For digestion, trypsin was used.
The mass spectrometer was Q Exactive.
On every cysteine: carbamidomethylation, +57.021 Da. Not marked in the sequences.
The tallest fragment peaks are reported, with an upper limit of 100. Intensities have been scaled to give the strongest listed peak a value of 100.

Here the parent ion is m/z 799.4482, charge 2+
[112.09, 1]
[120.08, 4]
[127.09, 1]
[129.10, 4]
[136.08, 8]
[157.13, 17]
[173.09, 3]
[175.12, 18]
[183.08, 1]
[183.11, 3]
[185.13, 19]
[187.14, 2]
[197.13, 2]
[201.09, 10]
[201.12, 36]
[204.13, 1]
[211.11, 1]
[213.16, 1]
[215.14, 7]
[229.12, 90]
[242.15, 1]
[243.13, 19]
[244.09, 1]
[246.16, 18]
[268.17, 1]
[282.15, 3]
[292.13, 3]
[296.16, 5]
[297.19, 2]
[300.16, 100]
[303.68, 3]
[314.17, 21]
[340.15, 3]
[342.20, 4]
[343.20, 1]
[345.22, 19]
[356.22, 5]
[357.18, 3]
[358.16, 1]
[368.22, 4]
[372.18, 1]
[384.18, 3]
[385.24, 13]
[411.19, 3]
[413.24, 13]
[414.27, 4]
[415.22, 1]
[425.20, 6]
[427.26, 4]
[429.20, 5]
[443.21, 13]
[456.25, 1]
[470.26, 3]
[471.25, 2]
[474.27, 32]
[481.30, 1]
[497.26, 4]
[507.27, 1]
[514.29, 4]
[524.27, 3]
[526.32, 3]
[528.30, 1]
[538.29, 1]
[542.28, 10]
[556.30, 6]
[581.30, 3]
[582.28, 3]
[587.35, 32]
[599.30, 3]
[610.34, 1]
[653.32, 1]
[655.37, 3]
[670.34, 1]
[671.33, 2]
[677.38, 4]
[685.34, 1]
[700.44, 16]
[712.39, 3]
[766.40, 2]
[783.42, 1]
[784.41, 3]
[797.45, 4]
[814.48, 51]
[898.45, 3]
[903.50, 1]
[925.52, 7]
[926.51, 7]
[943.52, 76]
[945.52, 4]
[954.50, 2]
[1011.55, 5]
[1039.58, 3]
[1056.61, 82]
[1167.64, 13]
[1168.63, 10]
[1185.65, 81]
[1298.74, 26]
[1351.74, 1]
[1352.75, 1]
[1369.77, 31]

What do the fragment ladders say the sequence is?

The precursor appears at m/z 799.4482 with charge 2+; its neutral mass is 1596.882 Da.

The y ladder begins at 19.018 (water plus a proton) and is read from the C-terminus:
y1 175.12: +156.10 = R
y2 246.16: +71.04 = A
y3 345.22: +99.06 = V
y4 474.27: +129.05 = E
y5 587.35: +113.08 = L/I
y6 700.44: +113.09 = L/I
y7 814.48: +114.04 = N
y8 943.52: +129.04 = E
y9 1056.61: +113.09 = L/I
y10 1185.65: +129.04 = E
y11 1298.74: +113.09 = L/I
y12 1369.77: +71.03 = A
Whole peptide (MH+) minus the last y ion: 228.12 = perhaps D + L/I, or E + V (order unknown)

b ladder as read from the N-terminus, with a proton (1.007) as the base:
b2 229.12: +228.11 = perhaps D + L/I, or E + V, or M + P (order unknown)
b3 300.16: +71.04 = A
b4 413.24: +113.08 = L/I
b5 542.28: +129.04 = E
b6 655.37: +113.09 = L/I
b7 784.41: +129.04 = E
b8 898.45: +114.04 = N
b9 1011.55: +113.10 = L/I

These steps get as far as <228.11>ALELENLLEVAR, leaving the gaps open. L = Leu or Ile.

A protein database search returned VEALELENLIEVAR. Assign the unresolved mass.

228.11: VE, 228.111 by calculation
Whole peptide: calculated 1596.872 Da, measured 1596.882.

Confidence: 99%
Explained peaks:
112.09,immonium R-NH3
157.13,internal AL-CO
173.09,internal EA-CO
175.12,y1
183.08,internal EA-H2O
185.13,internal AL
201.09,internal EA
201.12,a2
211.11,b2-H2O
215.14,internal LE-CO
229.12,b2
243.13,internal LE
244.09,internal EN
246.16,y2
282.15,b3-H2O
296.16,internal EAL-H2O
300.16,b3
314.17,internal EAL
342.20,internal IEV
345.22,y3
356.22,internal LEL
357.18,internal LEN
372.18,internal ELE
385.24,a4
413.24,b4
427.26,internal ALEL
443.21,internal EALE
456.25,y4-H2O
470.26,internal LENL
474.27,y4
514.29,a5
524.27,b5-H2O
542.28,b5
587.35,y5
655.37,b6
700.44,y6
766.40,b7-H2O
784.41,b7
797.45,y7-NH3
814.48,y7
898.45,b8
925.52,y8-H2O
943.52,y8
1011.55,b9
1039.58,y9-NH3
1056.61,y9
1167.64,y10-H2O
1168.63,y10-NH3
1185.65,y10
1298.74,y11
1369.77,y12